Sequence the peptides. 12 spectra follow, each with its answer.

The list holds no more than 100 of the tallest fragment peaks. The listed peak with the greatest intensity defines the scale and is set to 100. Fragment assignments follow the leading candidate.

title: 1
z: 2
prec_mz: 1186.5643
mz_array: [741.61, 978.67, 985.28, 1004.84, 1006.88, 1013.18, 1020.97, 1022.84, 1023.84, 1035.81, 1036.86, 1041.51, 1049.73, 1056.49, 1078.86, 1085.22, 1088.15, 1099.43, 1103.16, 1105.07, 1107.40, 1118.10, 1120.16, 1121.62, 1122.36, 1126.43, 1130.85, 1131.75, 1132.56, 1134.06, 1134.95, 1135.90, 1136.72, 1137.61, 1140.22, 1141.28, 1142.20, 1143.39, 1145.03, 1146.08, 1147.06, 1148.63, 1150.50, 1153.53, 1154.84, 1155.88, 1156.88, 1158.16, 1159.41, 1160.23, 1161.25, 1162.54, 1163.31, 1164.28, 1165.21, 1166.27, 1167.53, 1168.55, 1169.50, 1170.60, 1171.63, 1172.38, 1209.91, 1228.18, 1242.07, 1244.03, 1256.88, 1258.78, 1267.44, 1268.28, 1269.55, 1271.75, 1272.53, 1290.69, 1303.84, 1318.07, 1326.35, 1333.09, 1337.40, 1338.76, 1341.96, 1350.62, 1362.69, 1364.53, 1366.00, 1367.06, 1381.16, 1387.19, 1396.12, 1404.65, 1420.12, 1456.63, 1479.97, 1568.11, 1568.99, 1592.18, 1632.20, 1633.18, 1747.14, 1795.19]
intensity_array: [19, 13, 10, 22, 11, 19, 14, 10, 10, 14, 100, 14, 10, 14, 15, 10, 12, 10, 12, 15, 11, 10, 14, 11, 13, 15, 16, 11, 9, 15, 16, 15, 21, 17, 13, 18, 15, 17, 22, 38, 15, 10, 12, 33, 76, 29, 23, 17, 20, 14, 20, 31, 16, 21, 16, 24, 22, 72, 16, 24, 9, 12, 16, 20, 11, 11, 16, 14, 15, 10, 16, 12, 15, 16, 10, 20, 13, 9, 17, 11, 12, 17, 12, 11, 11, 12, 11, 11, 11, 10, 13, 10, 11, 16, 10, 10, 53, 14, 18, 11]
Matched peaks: 1006.88 is y8 | 1420.12 is y12 | 1632.20 is y14 +PD | 1747.14 is y15 +D | 1036.86 is y18++ +PEV | 741.61 is b6 | 1479.97 is b13 | 1633.18 is y14 13C
What it could be:
* YHPEVDPDEVNALAQLM(ox)TWK (good)

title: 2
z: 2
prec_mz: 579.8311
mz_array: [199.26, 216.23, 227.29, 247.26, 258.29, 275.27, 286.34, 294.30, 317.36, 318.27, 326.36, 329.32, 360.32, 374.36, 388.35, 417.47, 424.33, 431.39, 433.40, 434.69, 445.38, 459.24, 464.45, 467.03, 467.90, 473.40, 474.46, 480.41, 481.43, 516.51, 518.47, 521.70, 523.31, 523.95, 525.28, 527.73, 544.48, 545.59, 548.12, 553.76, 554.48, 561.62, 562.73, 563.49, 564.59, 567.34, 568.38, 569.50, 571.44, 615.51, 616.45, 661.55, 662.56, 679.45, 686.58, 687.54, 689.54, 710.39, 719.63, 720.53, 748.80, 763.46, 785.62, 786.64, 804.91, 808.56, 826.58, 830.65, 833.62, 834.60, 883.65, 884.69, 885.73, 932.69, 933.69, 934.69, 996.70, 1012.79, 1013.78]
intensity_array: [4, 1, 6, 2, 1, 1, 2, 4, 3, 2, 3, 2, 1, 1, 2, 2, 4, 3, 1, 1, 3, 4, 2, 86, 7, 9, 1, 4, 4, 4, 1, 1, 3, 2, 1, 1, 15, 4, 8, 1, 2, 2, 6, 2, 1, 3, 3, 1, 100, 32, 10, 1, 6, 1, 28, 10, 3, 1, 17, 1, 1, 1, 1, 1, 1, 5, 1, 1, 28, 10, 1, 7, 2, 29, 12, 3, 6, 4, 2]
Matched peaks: 431.39 is y4 | 615.51 is y6 +PS | 686.58 is y7 +A | 833.62 is y8 +M(ox) | 932.69 is y9 +V | 467.03 is y9++ | 227.29 is b2 +LI | 326.36 is b3 +V | 473.40 is b4 +M(ox) | 544.48 is b5 +A | 884.69 is b9 | 1012.79 is b10 +Q | 199.26 is a2 | 445.38 is a4 | 516.51 is a5 | 474.46 is b4 13C | 545.59 is b5 13C | 616.45 is y6 13C | 687.54 is y7 13C | 834.60 is y8 13C | 885.73 is b9 13C | 933.69 is y9 13C | 1013.78 is b10 13C
What it could be:
* LIVM(ox)APSGVQK (firm)

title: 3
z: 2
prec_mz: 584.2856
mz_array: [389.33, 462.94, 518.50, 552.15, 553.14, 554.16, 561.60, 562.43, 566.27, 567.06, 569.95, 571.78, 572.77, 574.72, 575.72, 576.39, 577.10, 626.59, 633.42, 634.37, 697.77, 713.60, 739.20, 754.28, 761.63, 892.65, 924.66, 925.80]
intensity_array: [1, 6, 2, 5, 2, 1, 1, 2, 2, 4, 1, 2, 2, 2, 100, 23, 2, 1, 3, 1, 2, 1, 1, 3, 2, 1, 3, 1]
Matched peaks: 924.66 is y7 | 462.94 is y7++ | 575.72 is precursor-H2O++ | 925.80 is y7 13C
What it could be:
* QDYKDEITR (firm)

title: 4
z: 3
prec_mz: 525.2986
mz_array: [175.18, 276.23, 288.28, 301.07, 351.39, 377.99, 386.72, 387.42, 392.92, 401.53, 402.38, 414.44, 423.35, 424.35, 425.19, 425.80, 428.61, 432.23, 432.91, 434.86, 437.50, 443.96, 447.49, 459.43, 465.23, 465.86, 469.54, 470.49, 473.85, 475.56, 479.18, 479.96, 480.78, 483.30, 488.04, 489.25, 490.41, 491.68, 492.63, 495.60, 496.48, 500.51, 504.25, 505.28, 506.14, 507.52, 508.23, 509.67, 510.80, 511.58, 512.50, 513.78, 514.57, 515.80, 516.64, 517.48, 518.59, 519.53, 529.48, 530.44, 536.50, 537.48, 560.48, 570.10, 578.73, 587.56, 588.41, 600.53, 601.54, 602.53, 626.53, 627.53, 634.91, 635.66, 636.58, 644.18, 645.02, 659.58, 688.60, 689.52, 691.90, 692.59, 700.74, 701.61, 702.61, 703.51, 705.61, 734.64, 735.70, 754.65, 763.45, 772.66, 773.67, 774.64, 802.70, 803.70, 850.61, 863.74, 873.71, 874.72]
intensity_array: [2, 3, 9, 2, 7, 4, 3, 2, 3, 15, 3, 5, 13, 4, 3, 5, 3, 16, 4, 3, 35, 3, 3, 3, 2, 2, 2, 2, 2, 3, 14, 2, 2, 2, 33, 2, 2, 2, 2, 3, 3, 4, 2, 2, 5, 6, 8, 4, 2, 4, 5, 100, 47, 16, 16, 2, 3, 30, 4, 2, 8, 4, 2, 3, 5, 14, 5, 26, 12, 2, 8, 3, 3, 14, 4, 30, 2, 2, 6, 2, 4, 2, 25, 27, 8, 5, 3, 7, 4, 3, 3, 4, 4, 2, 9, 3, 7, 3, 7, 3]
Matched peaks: 288.28 is y2 +LR | 401.53 is y3 +L | 529.48 is y4 +Q | 600.53 is y5 +A | 701.61 is y6 +T | 772.66 is y7 +A | 688.60 is b6 | 802.70 is b7 +N | 873.71 is b8 +A | 437.50 is b8++ | 644.18 is b12++ | 479.18 is b9-H2O++ or y9-NH3++ | 587.56 is y11++ or b11++ | 700.74 is b13++ or y13-H2O++ | 519.53 is precursor-H2O+++ | 402.38 is y3 13C | 530.44 is y4 13C | 689.52 is b6 13C | 702.61 is y6 13C | 803.70 is b7 13C | 874.72 is b8 13C
What it could be:
* RPFLSSNATAQLLR (firm)

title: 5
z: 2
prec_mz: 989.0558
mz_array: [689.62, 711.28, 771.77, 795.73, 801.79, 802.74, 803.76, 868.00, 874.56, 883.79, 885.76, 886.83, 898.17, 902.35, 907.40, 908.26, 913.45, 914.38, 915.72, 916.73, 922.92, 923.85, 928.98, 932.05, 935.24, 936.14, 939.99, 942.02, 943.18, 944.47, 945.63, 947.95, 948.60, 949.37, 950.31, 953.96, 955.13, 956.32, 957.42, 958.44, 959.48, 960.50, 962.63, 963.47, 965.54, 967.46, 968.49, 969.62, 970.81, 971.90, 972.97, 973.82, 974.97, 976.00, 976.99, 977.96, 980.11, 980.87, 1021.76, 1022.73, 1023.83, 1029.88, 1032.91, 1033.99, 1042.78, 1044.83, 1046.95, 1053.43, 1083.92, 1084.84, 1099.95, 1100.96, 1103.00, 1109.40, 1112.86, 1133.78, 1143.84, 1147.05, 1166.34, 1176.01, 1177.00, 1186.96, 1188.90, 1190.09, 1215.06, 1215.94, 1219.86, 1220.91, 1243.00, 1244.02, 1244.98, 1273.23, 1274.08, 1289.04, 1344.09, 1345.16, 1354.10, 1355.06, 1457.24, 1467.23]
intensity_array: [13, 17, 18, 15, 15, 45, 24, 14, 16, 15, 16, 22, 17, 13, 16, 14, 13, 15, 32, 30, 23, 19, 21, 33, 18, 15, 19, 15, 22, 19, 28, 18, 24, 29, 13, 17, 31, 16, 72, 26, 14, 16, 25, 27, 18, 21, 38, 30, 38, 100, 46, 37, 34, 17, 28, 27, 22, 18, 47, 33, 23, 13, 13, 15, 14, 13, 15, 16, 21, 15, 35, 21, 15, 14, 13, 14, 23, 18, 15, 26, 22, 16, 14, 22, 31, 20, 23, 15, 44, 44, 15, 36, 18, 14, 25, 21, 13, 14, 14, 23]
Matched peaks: 689.62 is y7 | 802.74 is y8 +L | 915.72 is y9 +I | 1099.95 is y11 +IA | 1215.06 is y12 +D | 1344.09 is y13 +E | 1457.24 is y14 +L | 1289.04 is b11 | 1044.83 is b9-H2O | 803.76 is y8 13C | 1100.96 is y11 13C | 1215.94 is y12 13C | 1345.16 is y13 13C
What it could be:
* KTQYLEDIAILTGGTVVR (good)

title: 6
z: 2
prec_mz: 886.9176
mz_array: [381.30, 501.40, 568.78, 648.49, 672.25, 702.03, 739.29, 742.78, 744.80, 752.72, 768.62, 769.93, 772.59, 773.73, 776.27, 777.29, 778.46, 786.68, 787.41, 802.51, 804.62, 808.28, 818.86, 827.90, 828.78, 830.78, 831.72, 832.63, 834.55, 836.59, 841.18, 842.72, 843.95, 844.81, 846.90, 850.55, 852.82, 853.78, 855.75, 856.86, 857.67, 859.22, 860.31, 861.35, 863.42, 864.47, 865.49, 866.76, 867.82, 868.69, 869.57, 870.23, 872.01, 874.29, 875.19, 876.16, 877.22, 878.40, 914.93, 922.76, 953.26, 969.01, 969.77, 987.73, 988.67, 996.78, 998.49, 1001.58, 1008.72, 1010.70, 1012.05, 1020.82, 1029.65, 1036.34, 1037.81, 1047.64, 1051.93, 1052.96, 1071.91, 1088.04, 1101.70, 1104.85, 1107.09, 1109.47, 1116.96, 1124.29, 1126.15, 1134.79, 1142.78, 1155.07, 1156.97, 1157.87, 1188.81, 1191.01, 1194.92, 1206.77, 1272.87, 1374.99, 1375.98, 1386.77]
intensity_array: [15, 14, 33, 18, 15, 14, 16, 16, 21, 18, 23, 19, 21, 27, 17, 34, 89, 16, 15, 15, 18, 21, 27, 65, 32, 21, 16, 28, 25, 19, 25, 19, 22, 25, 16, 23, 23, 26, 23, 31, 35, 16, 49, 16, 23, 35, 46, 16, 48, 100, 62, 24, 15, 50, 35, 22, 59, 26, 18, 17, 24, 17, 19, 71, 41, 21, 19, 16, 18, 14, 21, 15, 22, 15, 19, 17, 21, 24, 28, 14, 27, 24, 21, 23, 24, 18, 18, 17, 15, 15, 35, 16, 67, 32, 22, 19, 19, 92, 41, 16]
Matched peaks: 501.40 is y4 | 648.49 is y5 +F | 777.29 is y6 +E | 987.73 is y8 +PL | 1101.70 is y9 +N | 1188.81 is y10 +S | 1374.99 is y11 +W | 786.68 is b7 | 996.78 is b9 +PL | 1272.87 is b11 +EF | 1386.77 is b12 +N | 381.30 is b4-H2O | 768.62 is b7-H2O | 865.49 is b8-H2O | 988.67 is y8 13C | 1375.98 is y11 13C
What it could be:
* DPSVWSNPLEFNPDR (firm)

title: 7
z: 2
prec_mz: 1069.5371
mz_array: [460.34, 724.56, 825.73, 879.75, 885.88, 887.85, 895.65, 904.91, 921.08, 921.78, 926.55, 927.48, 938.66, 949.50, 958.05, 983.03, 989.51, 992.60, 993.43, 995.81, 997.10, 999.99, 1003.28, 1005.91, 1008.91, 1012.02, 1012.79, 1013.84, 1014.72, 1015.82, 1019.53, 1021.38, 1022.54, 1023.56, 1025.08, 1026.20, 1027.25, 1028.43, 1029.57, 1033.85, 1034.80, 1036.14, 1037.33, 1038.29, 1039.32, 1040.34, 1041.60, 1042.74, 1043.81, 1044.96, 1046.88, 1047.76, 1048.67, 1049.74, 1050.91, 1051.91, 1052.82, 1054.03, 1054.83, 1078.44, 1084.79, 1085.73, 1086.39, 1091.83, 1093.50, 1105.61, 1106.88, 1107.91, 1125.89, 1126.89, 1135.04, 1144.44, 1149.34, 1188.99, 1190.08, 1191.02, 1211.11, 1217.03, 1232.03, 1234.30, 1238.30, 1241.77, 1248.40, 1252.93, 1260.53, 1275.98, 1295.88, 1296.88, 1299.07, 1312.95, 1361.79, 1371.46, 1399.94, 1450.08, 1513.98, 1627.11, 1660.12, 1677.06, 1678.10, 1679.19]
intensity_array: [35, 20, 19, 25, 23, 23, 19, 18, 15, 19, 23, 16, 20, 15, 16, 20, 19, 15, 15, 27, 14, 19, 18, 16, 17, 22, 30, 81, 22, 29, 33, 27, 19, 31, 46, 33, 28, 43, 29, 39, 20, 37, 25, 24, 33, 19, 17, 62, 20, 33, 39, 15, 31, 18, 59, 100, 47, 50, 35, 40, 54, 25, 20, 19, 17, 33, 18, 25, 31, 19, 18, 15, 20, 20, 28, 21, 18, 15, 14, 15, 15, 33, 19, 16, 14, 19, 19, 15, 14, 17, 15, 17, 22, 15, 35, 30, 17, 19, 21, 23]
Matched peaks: 724.56 is y6 | 825.73 is y7 +T | 926.55 is y8 +T | 1013.84 is y9 +S | 1241.77 is y11 +DL | 1312.95 is y12 +A | 1399.94 is y13 +S | 1513.98 is y14 +N | 1627.11 is y15 +L | 1012.79 is b10 | 1125.89 is b11 +L | 879.75 is b9-H2O | 1107.91 is b11-H2O | 995.81 is b10-NH3 or y9-H2O | 1295.88 is b13-H2O or y12-NH3 | 927.48 is y8 13C | 1014.72 is y9 13C
What it could be:
* EIGLVLNSADLSTTSM(ox)SDIR (good)

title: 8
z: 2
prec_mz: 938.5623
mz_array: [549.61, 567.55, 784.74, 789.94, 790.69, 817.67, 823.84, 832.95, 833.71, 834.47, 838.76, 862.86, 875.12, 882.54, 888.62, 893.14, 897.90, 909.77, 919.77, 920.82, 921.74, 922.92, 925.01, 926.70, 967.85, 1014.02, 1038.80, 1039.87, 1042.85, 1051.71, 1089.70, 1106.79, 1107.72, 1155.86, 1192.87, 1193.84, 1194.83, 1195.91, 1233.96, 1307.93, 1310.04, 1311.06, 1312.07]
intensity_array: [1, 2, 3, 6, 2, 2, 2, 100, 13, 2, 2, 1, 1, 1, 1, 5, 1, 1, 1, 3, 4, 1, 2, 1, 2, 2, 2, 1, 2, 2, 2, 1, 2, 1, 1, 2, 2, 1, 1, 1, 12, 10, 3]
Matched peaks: 1310.04 is y13 | 832.95 is y17++ | 1194.83 is y12-H2O | 1311.06 is y13 13C
What it could be:
* IVPGSLPSSAEGPVILLVK (good)

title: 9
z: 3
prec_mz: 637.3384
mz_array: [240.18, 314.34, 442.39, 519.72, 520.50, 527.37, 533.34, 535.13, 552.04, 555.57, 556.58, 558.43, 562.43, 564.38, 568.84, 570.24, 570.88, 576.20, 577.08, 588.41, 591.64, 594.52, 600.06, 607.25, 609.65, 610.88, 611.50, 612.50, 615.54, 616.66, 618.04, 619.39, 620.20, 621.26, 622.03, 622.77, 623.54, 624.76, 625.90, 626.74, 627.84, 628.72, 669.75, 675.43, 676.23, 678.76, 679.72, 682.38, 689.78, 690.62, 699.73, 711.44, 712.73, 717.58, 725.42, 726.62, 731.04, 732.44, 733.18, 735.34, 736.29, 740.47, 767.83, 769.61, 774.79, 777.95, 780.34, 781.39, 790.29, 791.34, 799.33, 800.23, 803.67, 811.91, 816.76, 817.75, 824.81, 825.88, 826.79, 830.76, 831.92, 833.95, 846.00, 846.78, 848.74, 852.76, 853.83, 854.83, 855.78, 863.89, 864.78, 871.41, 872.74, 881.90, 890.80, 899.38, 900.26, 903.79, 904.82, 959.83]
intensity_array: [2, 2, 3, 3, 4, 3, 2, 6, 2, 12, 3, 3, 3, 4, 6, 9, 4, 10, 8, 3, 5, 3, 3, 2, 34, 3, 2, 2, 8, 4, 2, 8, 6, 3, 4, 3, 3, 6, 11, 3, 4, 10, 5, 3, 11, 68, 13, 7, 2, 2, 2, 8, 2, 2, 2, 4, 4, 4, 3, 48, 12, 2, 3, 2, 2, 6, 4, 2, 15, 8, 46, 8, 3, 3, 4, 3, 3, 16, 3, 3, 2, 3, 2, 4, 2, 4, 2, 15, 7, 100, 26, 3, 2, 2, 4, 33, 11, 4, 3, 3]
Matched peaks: 678.76 is y12++ | 735.34 is y13++ +L | 799.33 is y14++ +Q | 863.89 is y15++ +E | 576.20 is y15+++ | 899.38 is y16++ +A | 625.90 is y11-H2O++
What it could be:
* LAEQLSSILEDAQLSHR (firm)

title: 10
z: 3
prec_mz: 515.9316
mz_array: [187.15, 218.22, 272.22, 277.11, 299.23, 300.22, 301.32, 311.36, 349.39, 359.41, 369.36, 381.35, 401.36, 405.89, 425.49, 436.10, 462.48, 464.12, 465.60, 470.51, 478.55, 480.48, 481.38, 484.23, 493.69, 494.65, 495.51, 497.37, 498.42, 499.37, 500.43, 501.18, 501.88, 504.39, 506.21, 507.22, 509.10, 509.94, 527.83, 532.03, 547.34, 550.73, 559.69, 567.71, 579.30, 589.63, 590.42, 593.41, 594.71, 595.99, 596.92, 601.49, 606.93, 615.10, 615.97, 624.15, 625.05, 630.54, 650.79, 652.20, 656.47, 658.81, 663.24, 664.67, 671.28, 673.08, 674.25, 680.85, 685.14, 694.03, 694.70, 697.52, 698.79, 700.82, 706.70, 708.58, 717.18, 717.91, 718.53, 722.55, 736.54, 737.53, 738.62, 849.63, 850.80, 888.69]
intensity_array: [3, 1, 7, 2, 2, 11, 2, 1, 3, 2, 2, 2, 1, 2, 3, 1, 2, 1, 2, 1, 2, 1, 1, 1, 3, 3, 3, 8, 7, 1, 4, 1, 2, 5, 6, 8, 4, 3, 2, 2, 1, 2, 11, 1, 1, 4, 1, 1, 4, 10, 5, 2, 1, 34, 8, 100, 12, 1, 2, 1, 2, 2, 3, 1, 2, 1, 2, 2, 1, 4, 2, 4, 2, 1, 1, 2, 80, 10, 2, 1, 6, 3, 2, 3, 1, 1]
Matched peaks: 589.63 is y5 | 736.54 is y6 +F | 849.63 is y7 +L | 425.49 is y7++ | 559.69 is y9++ +MH | 624.15 is y10++ +E | 717.18 is y11++ +W | 300.22 is b2 +LW | 697.52 is b5 +EMH | 349.39 is b5++ | 405.89 is b6++ +L | 615.10 is y10-H2O++ | 272.22 is a2 | 737.53 is y6 13C | 850.80 is y7 13C
What it could be:
* LWEMHLFDDLVK (firm)

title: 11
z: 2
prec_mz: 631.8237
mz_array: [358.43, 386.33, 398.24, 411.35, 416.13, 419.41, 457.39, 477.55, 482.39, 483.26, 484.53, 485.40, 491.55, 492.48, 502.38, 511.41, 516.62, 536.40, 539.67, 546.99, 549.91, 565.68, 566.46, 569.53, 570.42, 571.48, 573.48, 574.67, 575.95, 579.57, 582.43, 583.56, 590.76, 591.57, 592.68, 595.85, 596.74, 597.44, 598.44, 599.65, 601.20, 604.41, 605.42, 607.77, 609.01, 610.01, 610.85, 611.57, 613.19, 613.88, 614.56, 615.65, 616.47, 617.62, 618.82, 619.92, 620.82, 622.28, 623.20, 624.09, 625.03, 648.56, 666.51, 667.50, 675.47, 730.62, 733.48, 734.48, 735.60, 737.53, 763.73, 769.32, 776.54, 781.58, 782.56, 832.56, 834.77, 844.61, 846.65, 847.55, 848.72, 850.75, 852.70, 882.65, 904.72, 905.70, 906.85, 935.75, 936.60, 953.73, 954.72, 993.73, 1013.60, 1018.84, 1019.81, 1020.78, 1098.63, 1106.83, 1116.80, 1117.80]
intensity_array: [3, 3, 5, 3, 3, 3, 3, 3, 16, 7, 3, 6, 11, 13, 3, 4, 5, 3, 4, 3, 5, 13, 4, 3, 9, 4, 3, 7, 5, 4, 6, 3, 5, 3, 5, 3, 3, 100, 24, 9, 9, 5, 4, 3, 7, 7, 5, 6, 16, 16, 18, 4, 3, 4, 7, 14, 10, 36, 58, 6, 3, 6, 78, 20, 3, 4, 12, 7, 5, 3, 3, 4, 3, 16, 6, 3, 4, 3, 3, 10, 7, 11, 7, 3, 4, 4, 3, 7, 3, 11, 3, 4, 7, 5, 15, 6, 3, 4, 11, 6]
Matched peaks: 411.35 is y3 +TYK | 666.51 is y6 +PSA | 597.44 is b5 | 953.73 is b9 | 1116.80 is b10 +Y | 482.39 is y4 or b4 | 781.58 is y7 or b7 | 623.20 is precursor-H2O++ | 598.44 is b5 13C | 667.50 is y6 13C | 954.72 is b9 13C | 1117.80 is b10 13C
What it could be:
* RLPDDPSATYK (firm)

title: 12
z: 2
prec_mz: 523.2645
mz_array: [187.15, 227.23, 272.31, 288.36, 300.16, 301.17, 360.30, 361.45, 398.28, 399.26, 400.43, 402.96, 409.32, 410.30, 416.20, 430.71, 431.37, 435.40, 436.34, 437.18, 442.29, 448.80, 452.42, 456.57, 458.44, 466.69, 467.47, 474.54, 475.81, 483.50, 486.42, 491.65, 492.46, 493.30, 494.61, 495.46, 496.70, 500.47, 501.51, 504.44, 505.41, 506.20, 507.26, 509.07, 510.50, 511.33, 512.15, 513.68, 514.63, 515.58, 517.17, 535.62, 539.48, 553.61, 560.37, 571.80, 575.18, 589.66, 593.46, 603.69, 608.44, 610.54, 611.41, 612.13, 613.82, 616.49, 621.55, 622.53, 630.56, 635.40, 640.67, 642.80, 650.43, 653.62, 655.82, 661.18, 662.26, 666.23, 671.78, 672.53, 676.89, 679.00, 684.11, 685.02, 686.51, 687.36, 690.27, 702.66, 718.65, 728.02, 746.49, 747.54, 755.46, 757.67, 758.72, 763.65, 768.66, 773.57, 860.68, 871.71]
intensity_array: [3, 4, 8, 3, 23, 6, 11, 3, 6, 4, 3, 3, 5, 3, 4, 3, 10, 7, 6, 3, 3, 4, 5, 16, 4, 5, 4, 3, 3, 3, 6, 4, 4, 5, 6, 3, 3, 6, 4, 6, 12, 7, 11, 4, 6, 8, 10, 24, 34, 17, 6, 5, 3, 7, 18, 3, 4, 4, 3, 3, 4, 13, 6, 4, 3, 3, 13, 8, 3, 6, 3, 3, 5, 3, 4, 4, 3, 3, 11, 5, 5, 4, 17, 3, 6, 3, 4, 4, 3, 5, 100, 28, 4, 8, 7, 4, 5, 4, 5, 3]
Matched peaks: 360.30 is y3 +GQR | 431.37 is y4 +A | 560.37 is y5 +E | 746.49 is y6 +W | 300.16 is b2 +LW | 486.42 is b3 +W | 686.51 is b5 +EA | 514.63 is precursor-H2O++ | 361.45 is y3 13C | 687.36 is b5 13C | 747.54 is y6 13C
What it could be:
* LWWEAGQR (firm)

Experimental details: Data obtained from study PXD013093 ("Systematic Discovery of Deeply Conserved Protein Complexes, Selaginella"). The sample is from Selaginella moellendorffii. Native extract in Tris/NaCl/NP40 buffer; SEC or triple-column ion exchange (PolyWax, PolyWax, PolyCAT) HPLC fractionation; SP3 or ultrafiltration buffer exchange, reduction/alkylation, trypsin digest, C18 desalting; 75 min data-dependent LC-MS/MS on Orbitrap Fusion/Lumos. Peptides were generated by digestion with trypsin. The mass spectrometer used for acquisition was Orbitrap Fusion Lumos. Fragment masses are of low resolution, good to about 0.5 m/z.